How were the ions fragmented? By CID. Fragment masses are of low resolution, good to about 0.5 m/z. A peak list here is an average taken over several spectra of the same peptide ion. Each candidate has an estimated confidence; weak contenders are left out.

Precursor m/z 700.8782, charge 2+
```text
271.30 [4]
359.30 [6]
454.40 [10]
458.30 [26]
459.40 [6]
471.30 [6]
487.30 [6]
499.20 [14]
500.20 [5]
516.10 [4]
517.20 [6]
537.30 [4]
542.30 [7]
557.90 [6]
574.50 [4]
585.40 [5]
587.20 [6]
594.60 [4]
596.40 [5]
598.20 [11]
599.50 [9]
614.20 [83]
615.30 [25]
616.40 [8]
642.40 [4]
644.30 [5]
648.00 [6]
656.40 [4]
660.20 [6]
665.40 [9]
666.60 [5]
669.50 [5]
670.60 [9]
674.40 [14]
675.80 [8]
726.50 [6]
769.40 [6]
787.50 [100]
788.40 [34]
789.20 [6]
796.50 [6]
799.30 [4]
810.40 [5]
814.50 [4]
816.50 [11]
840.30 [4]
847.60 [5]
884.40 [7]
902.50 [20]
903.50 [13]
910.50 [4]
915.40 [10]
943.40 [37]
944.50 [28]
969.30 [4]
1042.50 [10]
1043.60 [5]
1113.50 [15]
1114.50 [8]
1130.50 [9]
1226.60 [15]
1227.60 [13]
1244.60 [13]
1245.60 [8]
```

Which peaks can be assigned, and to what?
y3	359.30
y4	458.30
y5	587.20
y6	674.40
y7	787.50
y8	902.50
y10	1130.50
y11	1244.60
b4	499.20
b5	614.20
b7	814.50
b8	943.40
b9	1042.50
b10	1113.50
b11	1226.60
y6-H2O	656.40
y7-H2O	769.40
y8-H2O	884.40
b7-H2O	796.50
a4	471.30
a8	915.40
y4 M+1	459.40
b4 M+1	500.20
b5 M+1	615.30
y7 M+1	788.40
y8 M+1	903.50
b8 M+1	944.50
b9 M+1	1043.60
b10 M+1	1114.50
y11 M+1	1245.60

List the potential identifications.
RNVEDLSEVALR
Probability: 0.99
Other contenders: none found

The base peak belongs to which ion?
Assignment for m/z 787.50: y7, i.e. the last 7 residues (LSEVALR), charge 1+.

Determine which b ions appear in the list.
b4, b5, b7, b8, b9, b10 and b11.

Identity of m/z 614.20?
The ion at m/z 614.20 is b5, corresponding to the first 5 residues (RNVED), charge 1+.

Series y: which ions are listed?
y3, y4, y5, y6, y7, y8, y10 and y11.